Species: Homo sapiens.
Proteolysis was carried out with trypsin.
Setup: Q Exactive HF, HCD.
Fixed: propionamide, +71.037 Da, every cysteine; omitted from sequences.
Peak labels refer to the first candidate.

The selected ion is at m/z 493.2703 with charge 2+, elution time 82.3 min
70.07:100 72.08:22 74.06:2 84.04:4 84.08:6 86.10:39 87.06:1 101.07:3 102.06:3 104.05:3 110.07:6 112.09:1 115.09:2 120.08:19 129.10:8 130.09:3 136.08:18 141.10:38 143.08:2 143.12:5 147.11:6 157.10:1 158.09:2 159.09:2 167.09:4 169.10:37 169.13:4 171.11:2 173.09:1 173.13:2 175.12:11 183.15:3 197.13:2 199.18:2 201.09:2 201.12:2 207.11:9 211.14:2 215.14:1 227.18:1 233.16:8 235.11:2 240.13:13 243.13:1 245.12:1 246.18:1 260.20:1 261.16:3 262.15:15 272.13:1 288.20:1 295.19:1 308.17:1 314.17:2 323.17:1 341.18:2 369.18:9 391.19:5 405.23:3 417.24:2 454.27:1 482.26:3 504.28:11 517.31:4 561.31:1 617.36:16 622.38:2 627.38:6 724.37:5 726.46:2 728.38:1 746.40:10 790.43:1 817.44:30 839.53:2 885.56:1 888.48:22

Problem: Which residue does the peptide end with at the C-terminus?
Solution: The residue is arginine (R).

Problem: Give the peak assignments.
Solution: y1 (175.12), y2 (262.15), y3 (391.19), y4 (504.28), y5 (617.36), y6 (746.40), y7 (817.44), y8 (888.48), b2 (169.10), b3 (240.13), b4 (369.18), b5 (482.26), y1-NH3 (158.09), y2-NH3 (245.12), a2 (141.10), a4 (341.18), a5 (454.27), internal AA-CO (115.09), internal AA (143.08), internal AE-CO (173.09), internal LL-CO (199.18), internal AE (201.09), internal EL-CO (215.14), internal LL (227.18), internal EL (243.13), internal AAE (272.13), P immonium (70.07), E-H2O immonium (84.04), L/I immonium (86.10), E immonium (102.06), R-NH3 immonium (112.09)

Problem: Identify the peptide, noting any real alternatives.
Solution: PAAELLESR
Estimated probability: 0.99

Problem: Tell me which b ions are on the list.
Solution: b2, b3, b4 and b5.

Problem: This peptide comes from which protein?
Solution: Plectin (PLEC, Q15149), residues 3119 to 3127.